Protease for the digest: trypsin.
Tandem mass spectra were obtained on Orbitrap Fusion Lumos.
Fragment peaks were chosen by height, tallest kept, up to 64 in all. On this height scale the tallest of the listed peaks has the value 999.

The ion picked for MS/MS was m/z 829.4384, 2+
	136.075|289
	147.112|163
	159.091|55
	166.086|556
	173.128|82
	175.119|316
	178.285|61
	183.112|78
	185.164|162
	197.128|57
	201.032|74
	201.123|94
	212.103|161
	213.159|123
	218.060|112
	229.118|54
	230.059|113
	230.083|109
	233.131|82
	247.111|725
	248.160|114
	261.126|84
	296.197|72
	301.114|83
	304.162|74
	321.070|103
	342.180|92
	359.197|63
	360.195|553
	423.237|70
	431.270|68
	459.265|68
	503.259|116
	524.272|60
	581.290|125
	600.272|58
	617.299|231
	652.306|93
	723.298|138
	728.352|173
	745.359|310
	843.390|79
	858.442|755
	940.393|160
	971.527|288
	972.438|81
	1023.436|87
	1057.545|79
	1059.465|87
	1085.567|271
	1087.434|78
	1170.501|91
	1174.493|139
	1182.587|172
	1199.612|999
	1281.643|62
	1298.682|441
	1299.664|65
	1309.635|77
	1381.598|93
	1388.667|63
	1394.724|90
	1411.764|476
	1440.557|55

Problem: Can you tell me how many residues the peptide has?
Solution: It contains 14 residues.

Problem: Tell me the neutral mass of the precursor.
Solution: Result 1656.862 Da; calc: (m/z − 1.00728) × 2.

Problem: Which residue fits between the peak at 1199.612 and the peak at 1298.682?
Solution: The two peaks differ by 99.070; this matches valine (V), residue mass 99.068.

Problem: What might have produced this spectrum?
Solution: VM(+15.99)LVNNILQNAQER, 0.99

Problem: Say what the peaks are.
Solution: 1199.61 [y10], 858.44 [y7], 247.11 [b2], 360.20 [b3], 1411.76 [y12], 1298.68 [y11], 175.12 [y1], 745.36 [y6], 971.53 [y8], 1085.57 [y9], 617.30 [y5], 1182.59 [y10-17], 185.16 [internal-LV-28], 213.16 [internal-LV], 503.26 [y4], 342.18 [internal-NNI], 261.13 [internal-M(+15.99)L], 233.13 [internal-M(+15.99)L-28], 183.11 [b2-64], 304.16 [y2], 296.20 [b3-64], 459.27 [b4], 431.27 [a4], 1281.64 [y11-17], 600.27 [y5-17]

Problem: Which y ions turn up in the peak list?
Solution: y1, y2, y4, y5, y6, y7, y8, y9, y10, y11 and y12.

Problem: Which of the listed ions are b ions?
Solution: b2, b3 and b4.

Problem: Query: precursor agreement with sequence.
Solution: Error in ppm: +0.3 (calculated m/z 829.4381).